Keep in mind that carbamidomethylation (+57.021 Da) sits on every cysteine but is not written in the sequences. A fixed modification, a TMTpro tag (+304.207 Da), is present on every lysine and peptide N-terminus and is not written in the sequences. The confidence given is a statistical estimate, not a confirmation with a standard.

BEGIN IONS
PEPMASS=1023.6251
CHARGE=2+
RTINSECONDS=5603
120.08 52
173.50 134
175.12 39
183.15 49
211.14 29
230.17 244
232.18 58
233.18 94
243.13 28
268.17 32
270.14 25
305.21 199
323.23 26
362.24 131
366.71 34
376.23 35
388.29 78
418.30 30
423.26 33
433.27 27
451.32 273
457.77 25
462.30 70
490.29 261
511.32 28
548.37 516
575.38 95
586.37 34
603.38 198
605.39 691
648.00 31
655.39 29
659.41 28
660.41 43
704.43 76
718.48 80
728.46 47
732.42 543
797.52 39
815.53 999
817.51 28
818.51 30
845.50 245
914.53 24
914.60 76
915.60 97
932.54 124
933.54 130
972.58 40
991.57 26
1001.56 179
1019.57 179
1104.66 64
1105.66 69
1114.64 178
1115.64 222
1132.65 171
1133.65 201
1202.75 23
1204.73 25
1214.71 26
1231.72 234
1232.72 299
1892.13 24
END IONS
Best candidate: GQLEISSLVPLGPK
Reliability: 99%
Modified residues: only the fixed ones
Formula: C81[13C]14H162N18[15N]4O26
Calculated monoisotopic mass: 2045.2382 Da
Intensity explained: 82%
Protein: Rho guanine nucleotide exchange factor 10-like protein (Arhgef10l, M0RBM9)
Neutral mass: 2045.236 Da
Assignments: y1 at 451.32, y2 at 548.37, y3 at 605.39, y4 at 718.48, y5 at 815.53, y6 at 914.60, b1 at 362.24, b2 at 490.29, b3 at 603.38, b4 at 732.42, b5 at 845.50, b6 at 932.54, b7 at 1019.57, b8 at 1132.65, b9 at 1231.72, b6-18 at 914.53, b7-18 at 1001.56, b8-18 at 1114.64, a2 at 462.30, a3 at 575.38, a4 at 704.43, a5 at 817.51, a7 at 991.57, a8 at 1104.66, internal PL-28 at 183.15, internal PL at 211.14, internal LE at 243.13, internal PLG at 268.17, tag ion at 305.21, b6 13C at 933.54, a8 13C at 1105.66, b8-18 13C at 1115.64, b8 13C at 1133.65, b9 13C at 1232.72

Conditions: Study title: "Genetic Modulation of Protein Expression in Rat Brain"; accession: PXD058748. Sample origin: Rattus norvegicus. Sample details: material: whole brain. The proteins underwent trypsin digestion. Fragmentation was carried out by HCD, with Orbitrap Fusion as the instrument.